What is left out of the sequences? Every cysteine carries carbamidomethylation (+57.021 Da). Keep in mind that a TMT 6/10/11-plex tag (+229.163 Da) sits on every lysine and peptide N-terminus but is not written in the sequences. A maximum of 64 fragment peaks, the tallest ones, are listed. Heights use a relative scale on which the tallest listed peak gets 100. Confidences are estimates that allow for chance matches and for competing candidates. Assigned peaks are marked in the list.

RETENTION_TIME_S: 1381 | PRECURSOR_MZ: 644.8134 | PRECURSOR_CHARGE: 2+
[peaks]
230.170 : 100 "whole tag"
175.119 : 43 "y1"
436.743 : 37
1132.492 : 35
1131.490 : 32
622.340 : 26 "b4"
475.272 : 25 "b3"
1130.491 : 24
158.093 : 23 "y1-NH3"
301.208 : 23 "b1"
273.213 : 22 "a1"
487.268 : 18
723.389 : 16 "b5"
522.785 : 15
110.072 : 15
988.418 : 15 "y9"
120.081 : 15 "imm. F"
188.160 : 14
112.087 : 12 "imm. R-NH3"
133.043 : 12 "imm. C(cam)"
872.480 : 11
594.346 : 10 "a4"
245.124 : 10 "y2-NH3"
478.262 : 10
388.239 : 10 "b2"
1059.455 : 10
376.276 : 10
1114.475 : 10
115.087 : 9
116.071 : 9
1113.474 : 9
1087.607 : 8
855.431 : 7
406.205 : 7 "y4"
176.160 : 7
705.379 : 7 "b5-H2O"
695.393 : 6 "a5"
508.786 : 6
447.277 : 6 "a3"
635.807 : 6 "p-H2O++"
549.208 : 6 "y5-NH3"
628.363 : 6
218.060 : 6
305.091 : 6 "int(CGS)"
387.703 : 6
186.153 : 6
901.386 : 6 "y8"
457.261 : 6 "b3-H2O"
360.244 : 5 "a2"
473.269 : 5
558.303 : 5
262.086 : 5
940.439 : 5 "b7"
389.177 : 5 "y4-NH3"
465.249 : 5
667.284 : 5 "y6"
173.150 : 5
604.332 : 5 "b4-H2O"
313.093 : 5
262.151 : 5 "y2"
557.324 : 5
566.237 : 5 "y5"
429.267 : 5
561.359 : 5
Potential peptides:
- ASSFTCGSSR: near certain
PTMs: only the fixed ones | Molecular formula: C49[13C]4H86N15[15N]O19S | Intensity explained: 55% | Backbone bonds with an ion: 9 of 9 | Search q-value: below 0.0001

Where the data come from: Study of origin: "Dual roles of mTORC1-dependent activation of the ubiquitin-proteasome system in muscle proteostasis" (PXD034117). Source organism: Mus musculus. Conditions of this sample: material: skeletal muscle. The peptides result from digestion with trypsin. Measurements were performed with Q Exactive HF as the instrument.